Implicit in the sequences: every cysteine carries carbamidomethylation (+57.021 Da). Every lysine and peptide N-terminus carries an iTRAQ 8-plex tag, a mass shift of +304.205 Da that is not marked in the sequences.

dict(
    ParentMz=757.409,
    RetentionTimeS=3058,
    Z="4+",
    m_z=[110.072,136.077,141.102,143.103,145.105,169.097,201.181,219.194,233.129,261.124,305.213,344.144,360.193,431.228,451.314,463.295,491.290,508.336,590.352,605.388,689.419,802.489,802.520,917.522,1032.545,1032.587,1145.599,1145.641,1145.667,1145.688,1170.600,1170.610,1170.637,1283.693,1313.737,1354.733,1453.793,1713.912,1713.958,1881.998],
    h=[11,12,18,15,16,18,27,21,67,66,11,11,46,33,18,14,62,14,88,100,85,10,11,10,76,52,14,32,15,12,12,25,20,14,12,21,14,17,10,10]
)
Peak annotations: 110.072 immonium H, 136.077 immonium Y, 141.102 int PA-CO, 169.097 int PA, 233.129 int PY-CO, 261.124 int PY, 305.213 intact tag, 344.144 int IDD, 431.228 int APYV, 451.314 y1, 463.295 a1, 491.290 b1, 508.336 y2, 590.352 b2, 605.388 y3, 689.419 b3, 802.520 b4, 917.522 b5, 1032.545 b6, 1145.641 b7, 1170.610 y9, 1283.693 y10, 1313.737 b9, 1354.733 y11, 1453.793 y12, 1713.912 y14, 1881.998 y16
Shortlist:
1. WVVIDDLPAPYVAIGGAENHPGK: almost certain
PTMs: only the fixed ones | Intensity explained: 76% | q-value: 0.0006 | Species: Arachis hypogaea

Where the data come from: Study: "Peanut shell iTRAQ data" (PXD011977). Derived from Arachis hypogaea. Sample details: run type: fraction series; material: shell; extract: high-pH reversed-phase peptide fraction; itraq channels: mixed treatment conditions. Peptides were generated by digestion with trypsin. Measured on TripleTOF 5600.